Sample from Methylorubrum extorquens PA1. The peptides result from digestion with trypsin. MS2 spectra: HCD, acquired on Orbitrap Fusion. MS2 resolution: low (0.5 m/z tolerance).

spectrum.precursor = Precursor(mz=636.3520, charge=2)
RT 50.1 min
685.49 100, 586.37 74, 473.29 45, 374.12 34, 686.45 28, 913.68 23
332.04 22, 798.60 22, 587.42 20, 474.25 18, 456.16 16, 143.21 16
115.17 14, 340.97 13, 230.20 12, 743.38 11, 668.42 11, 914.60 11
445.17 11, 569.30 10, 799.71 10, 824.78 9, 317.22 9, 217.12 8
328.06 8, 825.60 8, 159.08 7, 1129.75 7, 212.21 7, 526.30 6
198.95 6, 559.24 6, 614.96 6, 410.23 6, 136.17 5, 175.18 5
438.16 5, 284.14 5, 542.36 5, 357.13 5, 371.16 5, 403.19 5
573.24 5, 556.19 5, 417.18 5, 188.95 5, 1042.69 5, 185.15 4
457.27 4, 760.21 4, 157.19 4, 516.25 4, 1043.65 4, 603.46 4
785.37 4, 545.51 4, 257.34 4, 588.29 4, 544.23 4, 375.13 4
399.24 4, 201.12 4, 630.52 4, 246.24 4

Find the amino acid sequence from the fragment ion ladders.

Precursor m/z 636.3520 at 2+ works out to 1270.689 Da neutral mass.

y fragments, read from the C-terminus, starting with one water and one proton (19.018):
y1 175.18: +156.16 = R
y2 246.24: +71.06 = A
y3 317.22: +70.98 = A
y4 374.12: +56.90 = G
y5 473.29: +99.17 = V
y6 586.37: +113.08 = L/I
y7 685.49: +99.12 = V
y8 798.60: +113.11 = L/I
y9 913.68: +115.08 = D
y10 1042.69: +129.01 = E
y11 1129.75: +87.06 = S
Between the last y ion and the whole peptide (MH+): 141.95 = a gap consistent with A + A

Stepping through the b ions from the N-terminus, beginning from a proton (1.007):
b2 143.21: +142.20 = a gap consistent with A + A
b3 230.20: +86.99 = S

Partial sequence: <142.20>SEDLVLVGAAR. L is written for L/I.

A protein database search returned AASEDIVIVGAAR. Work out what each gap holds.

142.20: AA, 142.074 by calculation
Its calculated mass is 1270.688 Da, and the precursor gives 1270.689.

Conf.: very high
Fragment matches:
a2: 115.17
b2: 143.21
y1-H2O: 157.19
y1: 175.18
b3-H2O: 212.21
b3: 230.20
y2: 246.24
y3: 317.22
y4: 374.12
y4 M+1: 375.13
b5-H2O: 456.16
b5-H2O M+1: 457.27
y5: 473.29
b6-H2O: 569.30
y6: 586.37
b7-H2O or y7-NH3: 668.42
y7: 685.49
y8: 798.60
y8 M+1: 799.71
y9: 913.68
y9 M+1: 914.60
y10: 1042.69
y11: 1129.75